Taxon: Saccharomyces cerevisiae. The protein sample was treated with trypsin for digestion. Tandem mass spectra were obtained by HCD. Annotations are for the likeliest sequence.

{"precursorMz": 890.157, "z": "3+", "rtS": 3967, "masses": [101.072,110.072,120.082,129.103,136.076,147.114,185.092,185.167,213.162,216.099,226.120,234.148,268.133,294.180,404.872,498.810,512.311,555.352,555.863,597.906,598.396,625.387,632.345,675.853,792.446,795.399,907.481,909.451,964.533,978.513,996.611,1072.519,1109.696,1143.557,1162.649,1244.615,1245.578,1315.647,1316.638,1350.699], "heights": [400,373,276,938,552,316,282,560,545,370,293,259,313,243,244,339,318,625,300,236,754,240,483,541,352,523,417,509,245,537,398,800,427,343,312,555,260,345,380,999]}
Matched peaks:
147.114 y1
234.148 y2
632.345 y6
795.399 y7
909.451 y8
1072.519 y9
1143.557 y10
1244.615 y11
1315.647 y12
598.396 b5
996.611 b9
498.810 b9 2+
1109.696 b10
555.352 b10 2+
129.103 y1-H2O
978.513 y18-H2O 2+
185.092 int. PS
216.099 int. QS
512.311 int. PSTLL
101.072 Imm-Q
136.076 Imm-Y
Possible peptides: {"LKDKIPSTLLIMATAYNYGNVQSK": 0.99}
PTMs: none | Explained intensity: 59% | From protein: LETM1 domain-containing protein YLH47, mitochondrial (YLH47, Q06493) | Location: 332-355 | Species: Saccharomyces cerevisiae | Neutral mass: 2667.449 Da | Residues whose order the peaks leave open: L1-I5, P6-L9, I11-M12, G19-Q22